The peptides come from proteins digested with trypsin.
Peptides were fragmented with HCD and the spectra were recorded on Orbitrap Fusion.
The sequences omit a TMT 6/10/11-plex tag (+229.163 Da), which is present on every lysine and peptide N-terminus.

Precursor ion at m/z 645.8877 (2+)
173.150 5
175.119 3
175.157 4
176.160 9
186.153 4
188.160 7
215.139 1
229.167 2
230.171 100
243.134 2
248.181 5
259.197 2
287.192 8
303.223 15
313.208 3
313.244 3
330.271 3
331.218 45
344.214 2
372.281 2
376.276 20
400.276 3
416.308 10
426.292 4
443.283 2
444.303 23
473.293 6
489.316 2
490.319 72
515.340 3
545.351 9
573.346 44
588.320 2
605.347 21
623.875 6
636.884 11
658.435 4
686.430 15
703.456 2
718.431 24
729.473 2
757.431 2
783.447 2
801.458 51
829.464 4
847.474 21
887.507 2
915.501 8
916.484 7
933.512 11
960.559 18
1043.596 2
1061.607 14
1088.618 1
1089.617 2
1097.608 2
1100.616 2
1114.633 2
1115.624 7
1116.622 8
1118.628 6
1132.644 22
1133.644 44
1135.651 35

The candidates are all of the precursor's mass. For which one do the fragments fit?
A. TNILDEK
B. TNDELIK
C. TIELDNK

TIELDNK, candidate C.

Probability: 99%
Labelled peaks: internal IE-CO at 215.14, tag ion at 230.17, internal IE at 243.13, a1 at 303.22, b1 at 331.22, y1 at 376.28, a2 at 416.31, b2-H2O at 426.29, b2 at 444.30, y2-NH3 at 473.29, y2 at 490.32, a3 at 545.35, b3 at 573.35, y3-NH3 at 588.32, y3 at 605.35, parent-H2O++ at 636.88, a4 at 658.44, b4 at 686.43, y4 at 718.43, b5-H2O at 783.45, b5 at 801.46, y5-H2O at 829.46, y5 at 847.47, a6 at 887.51, b6 at 915.50, y6 at 960.56